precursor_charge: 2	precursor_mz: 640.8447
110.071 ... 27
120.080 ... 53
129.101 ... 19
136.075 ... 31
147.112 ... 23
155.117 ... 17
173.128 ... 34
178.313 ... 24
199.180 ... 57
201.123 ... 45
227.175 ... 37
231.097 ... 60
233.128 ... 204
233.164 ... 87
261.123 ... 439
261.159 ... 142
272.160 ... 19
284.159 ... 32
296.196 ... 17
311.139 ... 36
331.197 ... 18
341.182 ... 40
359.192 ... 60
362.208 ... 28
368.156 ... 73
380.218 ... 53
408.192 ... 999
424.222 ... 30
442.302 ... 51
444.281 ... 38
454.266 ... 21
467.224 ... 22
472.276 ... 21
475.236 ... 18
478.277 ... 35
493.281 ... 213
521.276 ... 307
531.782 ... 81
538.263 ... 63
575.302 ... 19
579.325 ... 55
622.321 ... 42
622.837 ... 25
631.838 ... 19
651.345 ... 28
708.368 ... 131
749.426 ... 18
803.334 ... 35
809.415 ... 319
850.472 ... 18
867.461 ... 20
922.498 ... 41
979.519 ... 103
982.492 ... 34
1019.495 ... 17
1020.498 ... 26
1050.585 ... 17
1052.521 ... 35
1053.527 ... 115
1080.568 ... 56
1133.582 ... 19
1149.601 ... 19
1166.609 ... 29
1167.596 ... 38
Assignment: LSTGITGLAVHPD
Certainty: 0.99
Elemental formula: C56H93N15O19
Intensity explained: 29%
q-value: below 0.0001
Neutral mass: 1279.675 Da
Peptide ends: one end was not made by the enzyme
Stretches of unproven order: P12-D13
Interpreted peaks:
| m/z | ion |
|---|---|
| 110.071 | imm. H |
| 173.128 | a2 |
| 201.123 | b2 |
| 231.097 | y2 |
| 272.160 | internal-TGI |
| 284.159 | b3-H2O |
| 331.197 | a4 |
| 341.182 | b4-H2O |
| 359.192 | b4 |
| 368.156 | y3 |
| 444.281 | a5 |
| 454.266 | b5-H2O |
| 467.224 | y4 |
| 472.276 | b5 |
| 531.782 | y11-H2O(2+) |
| 538.263 | y5 |
| 575.302 | y12-H2O(2+) |
| 631.838 | p-H2O(2+) |
| 651.345 | y6 |
| 708.368 | y7 |
| 809.415 | y8 |
| 922.498 | y9 |
| 979.519 | y10 |
| 1050.585 | b11 |
| 1080.568 | y11 |
| 1167.596 | y12 |

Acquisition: Organisms in this study: Yarrowia lipolytica and Rhodotorula toruloides. Digestion of the proteins employed trypsin. Frag. method: HCD.